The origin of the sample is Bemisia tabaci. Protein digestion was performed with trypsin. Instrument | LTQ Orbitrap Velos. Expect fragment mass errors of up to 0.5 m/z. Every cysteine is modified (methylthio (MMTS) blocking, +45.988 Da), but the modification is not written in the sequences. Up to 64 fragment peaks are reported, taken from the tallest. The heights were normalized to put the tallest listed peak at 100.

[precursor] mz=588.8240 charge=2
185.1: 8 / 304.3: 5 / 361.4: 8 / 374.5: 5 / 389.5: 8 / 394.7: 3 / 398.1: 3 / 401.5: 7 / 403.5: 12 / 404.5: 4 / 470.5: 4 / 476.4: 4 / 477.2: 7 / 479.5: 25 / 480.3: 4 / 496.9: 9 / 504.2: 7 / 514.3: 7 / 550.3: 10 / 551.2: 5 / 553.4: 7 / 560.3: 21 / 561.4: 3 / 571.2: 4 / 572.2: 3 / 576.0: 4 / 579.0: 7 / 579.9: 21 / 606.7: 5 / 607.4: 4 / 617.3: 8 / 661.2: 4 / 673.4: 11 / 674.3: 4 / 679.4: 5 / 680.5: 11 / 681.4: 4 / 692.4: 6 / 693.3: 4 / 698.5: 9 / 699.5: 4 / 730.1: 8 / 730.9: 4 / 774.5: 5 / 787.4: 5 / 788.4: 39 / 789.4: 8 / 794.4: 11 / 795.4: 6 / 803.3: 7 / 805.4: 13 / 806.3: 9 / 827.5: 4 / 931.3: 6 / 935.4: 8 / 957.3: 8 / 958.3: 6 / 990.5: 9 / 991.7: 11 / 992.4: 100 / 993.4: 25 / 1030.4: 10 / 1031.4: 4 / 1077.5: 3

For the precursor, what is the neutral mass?
The expression (m/z − 1.00728) × 2 evaluates to 1175.633 Da.

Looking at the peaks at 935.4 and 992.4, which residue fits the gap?
The gap is 57.0, which matches glycine (G), residue mass 57.0.

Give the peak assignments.
560.3 = y4, 673.4 = y5 +L, 788.4 = y6 +D, 394.7 = y6²⁺, 935.4 = y7 +F, 992.4 = y8 +G, 496.9 = y8²⁺, 553.4 = y9²⁺ +I, 185.1 = b2 +AI, 504.2 = b5 +GFD, 617.3 = b6 +L, 803.3 = b7 +W, 931.3 = b8 +Q, 1030.4 = b9 +V, 579.9 = precursor-H2O²⁺, 561.4 = y4 13C, 674.3 = y5 13C, 789.4 = y6 13C, 993.4 = y8 13C, 1031.4 = b9 13C

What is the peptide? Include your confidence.
AIGFDLWQVK (0.99)